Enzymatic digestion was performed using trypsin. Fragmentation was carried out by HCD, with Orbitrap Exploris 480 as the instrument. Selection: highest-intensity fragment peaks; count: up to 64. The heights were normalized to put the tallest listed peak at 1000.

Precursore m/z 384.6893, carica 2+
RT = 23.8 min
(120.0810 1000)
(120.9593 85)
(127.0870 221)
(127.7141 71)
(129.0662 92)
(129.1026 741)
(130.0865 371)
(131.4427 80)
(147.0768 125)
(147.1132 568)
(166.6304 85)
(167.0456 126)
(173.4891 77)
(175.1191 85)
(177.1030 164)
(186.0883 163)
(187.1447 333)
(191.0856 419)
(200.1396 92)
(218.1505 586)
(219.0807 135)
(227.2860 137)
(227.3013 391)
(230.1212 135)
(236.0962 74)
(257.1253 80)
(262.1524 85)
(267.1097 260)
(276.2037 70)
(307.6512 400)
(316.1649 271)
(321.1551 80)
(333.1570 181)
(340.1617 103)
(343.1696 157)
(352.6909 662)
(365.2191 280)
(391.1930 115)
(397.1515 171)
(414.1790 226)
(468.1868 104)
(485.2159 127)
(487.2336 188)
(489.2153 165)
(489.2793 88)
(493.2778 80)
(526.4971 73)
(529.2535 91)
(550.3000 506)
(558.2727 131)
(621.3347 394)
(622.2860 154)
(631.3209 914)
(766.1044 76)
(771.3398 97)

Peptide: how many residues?
7 residues in total.

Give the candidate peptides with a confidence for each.
M[Oxidation]AGQFAK
Conf.: 0.99

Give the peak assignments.
ion	m/z
Imm-F	120.0810
y1-H2O	129.1026
y1-NH3	130.0865
y1	147.1132
a2	191.0856
y2-H2O	200.1396
y2	218.1505
b2	219.0807
int AGQ	257.1253
int GQF	333.1570
b4-CH4SO	340.1617
precursor-CH4SO 2+	352.6909
y3	365.2191
b5-CH4SO	487.2336
y4	493.2778
y5	550.3000
b6-CH4SO	558.2727
y6	621.3347